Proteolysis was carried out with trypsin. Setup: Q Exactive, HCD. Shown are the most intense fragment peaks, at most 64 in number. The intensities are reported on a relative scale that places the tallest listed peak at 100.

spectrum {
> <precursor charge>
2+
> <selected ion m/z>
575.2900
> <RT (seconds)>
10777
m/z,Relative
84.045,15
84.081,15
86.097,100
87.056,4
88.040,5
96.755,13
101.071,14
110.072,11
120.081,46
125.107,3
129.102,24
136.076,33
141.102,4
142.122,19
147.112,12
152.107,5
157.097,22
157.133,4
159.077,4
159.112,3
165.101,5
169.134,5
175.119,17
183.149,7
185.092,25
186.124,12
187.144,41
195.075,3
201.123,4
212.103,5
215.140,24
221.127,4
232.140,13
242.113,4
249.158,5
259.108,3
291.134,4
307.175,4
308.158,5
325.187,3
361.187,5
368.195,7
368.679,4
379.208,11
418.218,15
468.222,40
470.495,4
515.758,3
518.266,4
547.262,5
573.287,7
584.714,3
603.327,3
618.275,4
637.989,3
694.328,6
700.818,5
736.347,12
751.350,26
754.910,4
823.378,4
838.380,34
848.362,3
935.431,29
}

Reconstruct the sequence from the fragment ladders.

For precursor m/z 575.2900 and charge 2+: neutral mass 1148.565 Da.

Series: y; read from: C-terminus; start: water plus a proton (19.018):
y1 175.119: +156.101 = R
y2 232.140: +57.021 = G
y3 418.218: +186.078 = W
y4 547.262: +129.044 = E
y5 694.328: +147.066 = F
y6 751.350: +57.022 = G
y7 838.380: +87.030 = S
y8 935.431: +97.051 = P
Remainder from the last y ion to MH+: 214.14 = a gap, perhaps L/I + T

These steps get as far as <214.14>PSGFEWGR, leaving the gaps open.

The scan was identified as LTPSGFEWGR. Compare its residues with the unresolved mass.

214.14 = LT (calculated 214.132)
Total: 1148.561 Da calculated, 1148.565 Da from the precursor.

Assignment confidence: 99%
Peak annotations: [(175.12, "y1 +R"), (232.14, "y2 +G"), (418.22, "y3 +W"), (547.26, "y4 +E"), (694.33, "y5 +F"), (751.35, "y6 +G"), (838.38, "y7 +S"), (935.43, "y8 +P"), (468.22, "y8^2+"), (215.14, "b2 +LT"), (187.14, "a2"), (157.10, "int PS-28"), (185.09, "int PS"), (242.11, "int PSG"), (84.05, "imm. E-18"), (86.10, "imm. L/I"), (120.08, "imm. F")]
Probable co-eluting peptide: NPIFQETASYGHFGR [z=3] - b2 212.10, b3 325.19, y3 379.21, y5 573.29, y6 736.35, y7 823.38